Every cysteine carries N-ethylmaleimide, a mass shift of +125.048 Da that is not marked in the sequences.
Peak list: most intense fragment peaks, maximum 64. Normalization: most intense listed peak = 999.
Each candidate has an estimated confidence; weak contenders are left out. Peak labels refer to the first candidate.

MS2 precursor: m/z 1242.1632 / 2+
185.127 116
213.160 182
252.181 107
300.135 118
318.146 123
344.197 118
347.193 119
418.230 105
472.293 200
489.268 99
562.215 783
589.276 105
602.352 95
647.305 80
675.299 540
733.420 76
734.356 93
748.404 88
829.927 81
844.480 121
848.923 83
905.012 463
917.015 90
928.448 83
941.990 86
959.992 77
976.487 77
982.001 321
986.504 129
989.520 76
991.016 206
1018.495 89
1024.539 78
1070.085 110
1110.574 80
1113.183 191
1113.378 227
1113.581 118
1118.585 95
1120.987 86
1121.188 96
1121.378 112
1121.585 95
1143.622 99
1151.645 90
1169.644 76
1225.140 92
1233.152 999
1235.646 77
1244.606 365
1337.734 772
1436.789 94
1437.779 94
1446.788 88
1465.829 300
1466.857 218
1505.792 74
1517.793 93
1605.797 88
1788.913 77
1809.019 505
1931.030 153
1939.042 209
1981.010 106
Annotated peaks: y3 (347.193), y4 (418.230), y5 (489.268), y6 (602.352), y8 (844.480), y11 (1169.644), y13 (1337.734), y14 (1465.829), y14²⁺ (733.420), y17 (1809.019), y17²⁺ (905.012), b2 (318.146), b4 (562.215), b5 (675.299), b8 (1018.495), b2-H2O (300.135), b17-NH3²⁺ (989.520), b18-H2O²⁺ (1024.539), a5 (647.305), prec-H2O²⁺ (1233.152), internal LA (185.127), internal PFV (344.197), internal PFVK (472.293)
Candidates, best first: {"(ac)-FQDEIPFVKPAPIDLELAAAEK": "90%"}
Chemical formula: C116H179N25O35; Calculated mass: 2482.2995 Da; Mass error: +5.0 ppm; Explained intensity: 55%; Bond coverage: 11 of 21; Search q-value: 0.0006; Taxon: Drosophila melanogaster; Observed mass: 2482.312 Da; Order not fixed by the main ion series: F1-Q2, D3-E4, P6-V8, P10-A11, P12-D14, L15-E16, A20-K22

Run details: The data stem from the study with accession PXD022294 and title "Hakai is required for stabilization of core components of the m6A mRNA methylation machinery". Sample: Drosophila melanogaster. Digestion protease: trypsin. Setup: Q Exactive Plus, HCD.